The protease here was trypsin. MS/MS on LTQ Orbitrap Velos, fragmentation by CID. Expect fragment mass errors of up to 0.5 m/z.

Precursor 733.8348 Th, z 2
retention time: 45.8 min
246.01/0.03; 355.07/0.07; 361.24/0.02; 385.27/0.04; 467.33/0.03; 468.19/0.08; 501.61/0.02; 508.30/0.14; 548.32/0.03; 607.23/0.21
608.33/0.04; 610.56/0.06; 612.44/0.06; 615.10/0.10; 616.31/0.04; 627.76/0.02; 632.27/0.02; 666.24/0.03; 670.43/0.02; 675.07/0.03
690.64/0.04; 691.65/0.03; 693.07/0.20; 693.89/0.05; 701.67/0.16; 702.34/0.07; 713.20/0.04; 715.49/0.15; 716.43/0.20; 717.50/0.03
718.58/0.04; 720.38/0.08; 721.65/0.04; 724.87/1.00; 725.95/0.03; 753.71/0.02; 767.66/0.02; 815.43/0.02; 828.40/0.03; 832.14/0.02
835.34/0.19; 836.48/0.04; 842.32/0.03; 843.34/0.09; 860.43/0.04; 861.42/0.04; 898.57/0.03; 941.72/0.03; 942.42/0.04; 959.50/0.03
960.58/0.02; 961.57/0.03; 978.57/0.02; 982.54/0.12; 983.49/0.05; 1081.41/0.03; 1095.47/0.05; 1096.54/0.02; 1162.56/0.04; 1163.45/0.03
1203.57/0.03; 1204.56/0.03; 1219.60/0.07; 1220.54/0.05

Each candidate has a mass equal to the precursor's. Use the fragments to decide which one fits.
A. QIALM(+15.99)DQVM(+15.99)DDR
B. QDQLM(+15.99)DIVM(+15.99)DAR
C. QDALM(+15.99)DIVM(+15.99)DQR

Answer B: QDQLM(+15.99)DIVM(+15.99)DAR. b and y ion matches: 0 for A, 13 for B and 2 for C.

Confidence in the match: near certain, 99%
Identified fragments:
b3-NH3 355.07
y3 361.24
b4-H2O 467.33
b4-NH3 468.19
y4 508.30
y9 2+ 548.32
y5 607.23
y5 M+1 608.33
b5-NH3 615.10
b5 632.27
y6-H2O 702.34
y6 720.38
p-H2O 2+ 724.87
y7 835.34
y7 M+1 836.48
b7-H2O 842.32
b7-NH3 843.34
b7 860.43
b8-NH3 942.42
b8 959.50
b8 M+1 960.58
y8 982.54
y8 M+1 983.49
y9 1095.47
y9 M+1 1096.54
b10-H2O 1203.57
b10-NH3 1204.56